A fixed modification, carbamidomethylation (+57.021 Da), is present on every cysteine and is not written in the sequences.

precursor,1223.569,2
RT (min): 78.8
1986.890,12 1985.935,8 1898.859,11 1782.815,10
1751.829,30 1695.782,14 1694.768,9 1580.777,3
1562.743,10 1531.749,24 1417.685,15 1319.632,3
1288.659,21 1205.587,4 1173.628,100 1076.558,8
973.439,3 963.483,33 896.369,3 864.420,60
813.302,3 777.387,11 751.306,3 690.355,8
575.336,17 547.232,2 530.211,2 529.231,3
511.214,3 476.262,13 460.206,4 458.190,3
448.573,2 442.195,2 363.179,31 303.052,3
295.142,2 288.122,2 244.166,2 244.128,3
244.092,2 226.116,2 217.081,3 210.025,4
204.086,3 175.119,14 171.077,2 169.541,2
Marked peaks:
  1173.63 y11
  864.42 y8
  963.48 y9
  363.18 y3
  1751.83 y16
  1531.75 y14
  1288.66 y12
  575.34 y5
  1417.69 y13
  175.12 y1
  476.26 y4
  777.39 y7
  1898.86 y17
  1985.94 y18
  1076.56 y10
  690.36 y6
  460.21 b5
  529.23 b6-H2O
  896.37 b9-H2O
  217.08 internal-SE
  244.13 b3
  442.20 b5-H2O
  547.23 b6
  226.12 b3-H2O
  244.09 internal-NE
Candidate peptides: {"AATSESFGYNEDPIVSSDVIGMR via the M+1 peak": "highly likely"}
Mods: none
Formula: C104H161N27O39S
Calculated mass: 2444.1166 Da
Share of listed intensity explained: 80%
Bonds covered: 17 of 22

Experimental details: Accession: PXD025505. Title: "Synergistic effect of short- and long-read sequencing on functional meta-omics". The peptides come from proteins digested with trypsin. The instrument was Q Exactive HF.